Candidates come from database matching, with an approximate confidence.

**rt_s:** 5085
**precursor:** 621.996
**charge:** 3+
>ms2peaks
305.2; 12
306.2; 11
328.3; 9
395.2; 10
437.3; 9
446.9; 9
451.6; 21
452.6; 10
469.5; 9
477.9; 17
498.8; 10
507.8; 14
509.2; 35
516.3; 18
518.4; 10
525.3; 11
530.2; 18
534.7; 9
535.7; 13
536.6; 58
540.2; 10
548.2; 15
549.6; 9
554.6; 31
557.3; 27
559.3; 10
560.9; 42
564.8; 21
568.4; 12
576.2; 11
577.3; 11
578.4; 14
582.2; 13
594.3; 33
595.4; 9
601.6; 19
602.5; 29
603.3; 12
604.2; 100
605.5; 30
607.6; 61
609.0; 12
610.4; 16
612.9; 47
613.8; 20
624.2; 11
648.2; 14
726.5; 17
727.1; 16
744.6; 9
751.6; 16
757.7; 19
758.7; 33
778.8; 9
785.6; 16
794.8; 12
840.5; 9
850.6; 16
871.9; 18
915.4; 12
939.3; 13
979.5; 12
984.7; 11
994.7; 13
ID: ELGLNSETAVVFNLTEK
Estimated probability: 90%
Modifications: none | Molecular formula: C82H134N20O29 | Monoisotopic mass: 1862.9626 Da | Share of listed intensity explained: 18%
Explained peaks: 604.2 [y5] | 557.3 [b11^2] | 726.5 [y13^2] | 850.6 [y7 or b16-H2O^2] | 751.6 [y6] | 507.8 [b10^2] | 915.4 [b9] | 395.2 [b4-H2O] | 744.6 [b14^2]

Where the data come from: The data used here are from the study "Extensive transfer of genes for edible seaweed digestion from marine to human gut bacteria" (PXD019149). Sample organism: Bacteroides thetaiotaomicron. Sample details: strain: 3731. For digestion, trypsin was used. Recorded with CID fragmentation (instrument: LTQ Orbitrap Classic). Fragment tolerance: 0.5 m/z.